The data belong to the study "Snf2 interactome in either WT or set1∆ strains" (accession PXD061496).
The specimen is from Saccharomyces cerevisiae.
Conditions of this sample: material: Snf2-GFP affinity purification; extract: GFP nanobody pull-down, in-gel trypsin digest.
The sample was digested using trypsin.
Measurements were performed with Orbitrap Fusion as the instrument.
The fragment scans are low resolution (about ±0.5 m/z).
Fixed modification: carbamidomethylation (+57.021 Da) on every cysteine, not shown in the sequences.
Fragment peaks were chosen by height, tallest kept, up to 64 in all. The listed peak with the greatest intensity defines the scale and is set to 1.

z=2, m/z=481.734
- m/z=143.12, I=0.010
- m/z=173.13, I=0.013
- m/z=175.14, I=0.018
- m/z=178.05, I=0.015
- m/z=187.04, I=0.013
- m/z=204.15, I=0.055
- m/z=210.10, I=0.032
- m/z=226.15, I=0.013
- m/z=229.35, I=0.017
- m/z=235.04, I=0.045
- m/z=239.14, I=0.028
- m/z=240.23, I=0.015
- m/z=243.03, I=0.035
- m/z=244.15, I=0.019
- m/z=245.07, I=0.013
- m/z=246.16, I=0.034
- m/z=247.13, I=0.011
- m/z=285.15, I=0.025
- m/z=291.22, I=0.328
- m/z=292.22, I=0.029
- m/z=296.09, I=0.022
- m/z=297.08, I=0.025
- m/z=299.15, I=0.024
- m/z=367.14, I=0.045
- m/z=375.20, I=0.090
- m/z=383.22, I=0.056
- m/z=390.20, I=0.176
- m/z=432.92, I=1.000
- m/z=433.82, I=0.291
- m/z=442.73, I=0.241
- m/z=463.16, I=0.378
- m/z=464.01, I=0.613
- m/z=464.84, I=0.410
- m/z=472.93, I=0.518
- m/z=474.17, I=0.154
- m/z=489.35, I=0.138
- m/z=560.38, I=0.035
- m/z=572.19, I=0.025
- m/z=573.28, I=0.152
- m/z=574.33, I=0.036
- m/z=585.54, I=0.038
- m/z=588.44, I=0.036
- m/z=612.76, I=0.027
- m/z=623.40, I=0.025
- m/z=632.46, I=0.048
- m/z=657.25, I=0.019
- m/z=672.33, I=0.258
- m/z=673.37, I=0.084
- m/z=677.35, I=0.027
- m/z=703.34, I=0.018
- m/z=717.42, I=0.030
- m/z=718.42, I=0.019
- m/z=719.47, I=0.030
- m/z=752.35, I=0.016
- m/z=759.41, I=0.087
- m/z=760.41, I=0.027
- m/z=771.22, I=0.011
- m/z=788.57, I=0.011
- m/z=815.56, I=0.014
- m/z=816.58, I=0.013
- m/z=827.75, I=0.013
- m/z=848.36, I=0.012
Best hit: [Formyl]-GCEVVVSGK, probability 90%
Modifications: formylation on the N-terminus; Molecular formula: C39H67N11O15S; Monoisotopic mass: 961.4539 Da; Backbone bonds with an ion: 6 of 8; Protein match: Small ribosomal subunit protein uS3 (RPS3, P05750); Taxon: Saccharomyces cerevisiae; Residues whose order the peaks leave open: G1-C2, G8-K9
Identified fragments: y2 = 204.15, y3 = 291.22, y4 = 390.20, y5 = 489.35, y6 = 588.44, y7 = 717.42, b2 = 246.16, b3 = 375.20, b5 = 573.28, b6 = 672.33, b7 = 759.41, prec-18^2 = 472.93, b5+i = 574.33, b6+i = 673.37, b7+i = 760.41